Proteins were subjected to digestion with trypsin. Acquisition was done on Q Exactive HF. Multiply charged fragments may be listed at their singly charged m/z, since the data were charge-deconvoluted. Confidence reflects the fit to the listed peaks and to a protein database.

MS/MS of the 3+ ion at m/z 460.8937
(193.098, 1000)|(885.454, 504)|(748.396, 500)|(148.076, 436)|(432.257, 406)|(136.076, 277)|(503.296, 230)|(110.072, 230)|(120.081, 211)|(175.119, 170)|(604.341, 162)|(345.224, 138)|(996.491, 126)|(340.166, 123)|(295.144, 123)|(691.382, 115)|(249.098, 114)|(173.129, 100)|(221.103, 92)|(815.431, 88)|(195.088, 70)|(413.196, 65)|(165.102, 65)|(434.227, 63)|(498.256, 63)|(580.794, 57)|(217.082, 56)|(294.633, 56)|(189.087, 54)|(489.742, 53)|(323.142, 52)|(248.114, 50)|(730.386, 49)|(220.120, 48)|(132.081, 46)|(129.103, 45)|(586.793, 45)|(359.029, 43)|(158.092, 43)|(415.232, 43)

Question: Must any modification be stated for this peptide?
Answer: Yes, specifically carbamidomethylation on the N-terminus.

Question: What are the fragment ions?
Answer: imm. H 110.072, imm. F 120.081, imm. Y 136.076, y1-17 158.092, y1 175.119, int. ST 189.087, a1 193.098, int. HG 195.088, a2 340.166, y3 345.224, int. FQH 413.196, y4-17 415.232, y4 432.257, y9-18^2+ 434.227, y10-18^2+ 498.256, y5 503.296, y11^2+ 580.794, y6 604.341, y8-18 730.386, y8 748.396, y9 885.454, y10-17 996.491

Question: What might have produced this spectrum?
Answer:
1. [+57.0215]-YFQHGSTASGLR	0.85

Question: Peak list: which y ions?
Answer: y1, y3, y4, y5, y6, y8, y9 and y11.

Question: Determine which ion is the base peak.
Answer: The annotation at m/z 193.098 is a1, which stands for the first residue (Y), charge 1+, minus CO.